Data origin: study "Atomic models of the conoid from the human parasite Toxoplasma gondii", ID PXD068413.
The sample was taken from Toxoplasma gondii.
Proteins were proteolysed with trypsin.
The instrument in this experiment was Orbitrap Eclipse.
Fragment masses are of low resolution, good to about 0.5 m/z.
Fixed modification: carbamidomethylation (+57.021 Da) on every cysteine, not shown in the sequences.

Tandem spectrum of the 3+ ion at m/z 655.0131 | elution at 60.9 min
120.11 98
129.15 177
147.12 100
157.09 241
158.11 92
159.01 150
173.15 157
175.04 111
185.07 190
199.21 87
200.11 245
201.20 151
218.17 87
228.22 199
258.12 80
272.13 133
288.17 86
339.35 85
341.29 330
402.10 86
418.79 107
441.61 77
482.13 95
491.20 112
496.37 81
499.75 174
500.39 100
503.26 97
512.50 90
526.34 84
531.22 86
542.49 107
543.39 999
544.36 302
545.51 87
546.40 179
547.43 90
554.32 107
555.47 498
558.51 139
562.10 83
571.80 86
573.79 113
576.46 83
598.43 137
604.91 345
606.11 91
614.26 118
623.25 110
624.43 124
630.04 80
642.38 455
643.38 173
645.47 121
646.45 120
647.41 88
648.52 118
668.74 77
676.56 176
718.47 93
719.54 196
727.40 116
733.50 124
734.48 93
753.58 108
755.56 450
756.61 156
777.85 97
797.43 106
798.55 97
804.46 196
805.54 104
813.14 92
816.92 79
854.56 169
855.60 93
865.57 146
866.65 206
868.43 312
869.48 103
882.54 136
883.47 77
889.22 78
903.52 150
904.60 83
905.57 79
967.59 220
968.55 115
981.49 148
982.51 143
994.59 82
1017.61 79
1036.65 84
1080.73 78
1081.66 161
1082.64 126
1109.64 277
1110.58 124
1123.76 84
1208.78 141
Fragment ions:
  175.04 y1 +R
  543.39 y5
  642.38 y6 +V
  755.56 y7 +L
  854.56 y8 +V
  1081.66 y10 +VQ
  441.61 b8^2
  981.49 b9 +V
  555.47 b10^2 +Q
  604.91 b11^2 +V
  341.29 y3-H2O
  526.34 y5-NH3
  624.43 y6-H2O
  288.17 b3 or y2
  544.36 y5 M+1
  643.38 y6 M+1
  756.61 y7 M+1
  855.60 y8 M+1
  1082.64 y10 M+1
Rank 1: TGEEQHAEVQVLVPSALR
Posterior probability: 99%
Molecular formula: C84H139N25O29 | Mass error: +0.2 ppm | Bonds covered: 7 of 17 | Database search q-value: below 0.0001 | From protein: NUP210 Ig-like domain-containing protein (TGME49_297745, S8GJZ6) | Position in protein: 520-537